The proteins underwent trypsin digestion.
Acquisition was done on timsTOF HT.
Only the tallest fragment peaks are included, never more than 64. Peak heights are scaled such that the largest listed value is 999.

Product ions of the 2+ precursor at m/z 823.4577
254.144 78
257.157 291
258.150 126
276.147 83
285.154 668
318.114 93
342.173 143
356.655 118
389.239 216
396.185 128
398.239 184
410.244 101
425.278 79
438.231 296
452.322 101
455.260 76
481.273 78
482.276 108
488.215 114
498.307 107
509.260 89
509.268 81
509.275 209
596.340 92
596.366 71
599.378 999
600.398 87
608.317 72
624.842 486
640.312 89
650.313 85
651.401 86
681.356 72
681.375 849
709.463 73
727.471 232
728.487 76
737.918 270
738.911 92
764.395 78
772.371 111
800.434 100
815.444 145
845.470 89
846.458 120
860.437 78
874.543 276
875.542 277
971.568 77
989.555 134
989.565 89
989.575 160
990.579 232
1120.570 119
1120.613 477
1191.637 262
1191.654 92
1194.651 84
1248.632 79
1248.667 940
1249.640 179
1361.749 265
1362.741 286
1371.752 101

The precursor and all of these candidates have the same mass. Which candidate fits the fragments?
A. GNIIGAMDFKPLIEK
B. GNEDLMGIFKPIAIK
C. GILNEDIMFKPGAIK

Candidate A: GNIIGAMDFKPLIEK. Matched ions (b and y): 16 for A, 1 for B and 3 for C.

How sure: 0.99
Fragment ions: a3 257.16, b3 285.15, internal AMD 318.11, y3 389.24, b4 398.24, b5-NH3 438.23, internal KPLI 452.32, b5 455.26, b6-NH3 509.28, y5 599.38, y11++ 624.84, b7-NH3 640.31, y12++ 681.38, y6-H2O 709.46, y6 727.47, y13++ 737.92, b8 772.37, y7 874.54, y7 M+1 875.54, y8-H2O 971.57, y8 989.57, y9 1120.61, y10 1191.64, y11 1248.67, y12 1361.75, y12 M+1 1362.74